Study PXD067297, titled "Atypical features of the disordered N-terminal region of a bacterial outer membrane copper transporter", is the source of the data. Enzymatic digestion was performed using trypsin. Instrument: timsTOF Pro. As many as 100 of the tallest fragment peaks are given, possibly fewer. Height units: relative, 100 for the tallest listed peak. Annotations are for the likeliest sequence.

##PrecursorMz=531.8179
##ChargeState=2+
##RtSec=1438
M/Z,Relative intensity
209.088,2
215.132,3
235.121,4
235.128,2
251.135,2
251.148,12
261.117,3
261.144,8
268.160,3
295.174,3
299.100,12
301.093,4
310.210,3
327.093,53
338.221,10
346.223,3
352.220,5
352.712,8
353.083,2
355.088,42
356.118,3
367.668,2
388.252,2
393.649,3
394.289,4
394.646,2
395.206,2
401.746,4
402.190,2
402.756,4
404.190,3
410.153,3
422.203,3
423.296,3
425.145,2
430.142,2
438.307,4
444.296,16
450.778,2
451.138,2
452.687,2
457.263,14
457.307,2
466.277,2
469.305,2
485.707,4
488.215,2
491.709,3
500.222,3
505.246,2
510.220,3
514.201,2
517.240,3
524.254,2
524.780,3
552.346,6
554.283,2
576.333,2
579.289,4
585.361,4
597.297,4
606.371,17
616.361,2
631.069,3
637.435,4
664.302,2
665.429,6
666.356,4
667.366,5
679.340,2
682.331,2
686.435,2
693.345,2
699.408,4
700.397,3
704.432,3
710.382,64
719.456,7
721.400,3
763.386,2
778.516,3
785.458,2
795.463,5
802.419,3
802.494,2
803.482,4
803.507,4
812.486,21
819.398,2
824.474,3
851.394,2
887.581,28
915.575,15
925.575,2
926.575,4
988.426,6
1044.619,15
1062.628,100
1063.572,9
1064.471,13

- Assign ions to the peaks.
  261.144 y2
457.263 y4
585.361 y5
699.408 y6
812.486 y7
925.575 y8
251.148 b2
606.371 b5
352.220 b6(2+)
802.494 b7
401.746 b7(2+)
915.575 b8
795.463 y7-NH3
346.223 b3-H2O
295.174 b5-NH3(2+)
785.458 b7-NH3
887.581 a8
1062.628 parent

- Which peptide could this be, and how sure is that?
  HLINKPVIE
Confidence: almost certain

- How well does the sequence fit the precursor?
  Calculation gives m/z 531.8189, hence an error of -2.0 ppm.

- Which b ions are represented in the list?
  b2, b5, b6, b7 and b8.